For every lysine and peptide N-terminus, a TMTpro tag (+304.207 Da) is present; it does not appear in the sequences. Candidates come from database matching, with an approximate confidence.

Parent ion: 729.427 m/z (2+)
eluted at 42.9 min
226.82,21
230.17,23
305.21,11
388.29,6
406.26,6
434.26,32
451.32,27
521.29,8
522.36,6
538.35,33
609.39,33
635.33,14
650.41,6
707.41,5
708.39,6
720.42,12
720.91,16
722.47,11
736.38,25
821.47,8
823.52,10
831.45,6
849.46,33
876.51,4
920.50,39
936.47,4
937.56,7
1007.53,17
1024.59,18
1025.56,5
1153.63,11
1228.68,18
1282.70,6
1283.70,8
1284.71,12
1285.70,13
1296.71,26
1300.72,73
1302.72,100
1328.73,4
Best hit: ESNTLASK
Reliability: 0.99
Lower-ranked matches: none
Mods: only the fixed ones | Intensity explained: 51% | Bonds covered: 7 of 7 | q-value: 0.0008 | Order not shown by the fragments: none
Matched peaks: b6 at 920.50; b5 at 849.46; y3 at 609.39; y2 at 538.35; b1 at 434.26; y1 at 451.32; b4 at 736.38; y7 at 1024.59; b7 at 1007.53; prec-NH3 2+ at 720.91; b3 at 635.33; prec-H2O 2+ at 720.42; whole tag at 305.21; y4 at 722.47; y5 at 823.52; b2 at 521.29; a5 at 821.47; y6 at 937.56; b5-H2O at 831.45; a4 at 708.39; a1 at 406.26

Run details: The proteins underwent trypsin digestion. Mass spectrometer used: Orbitrap Fusion Lumos.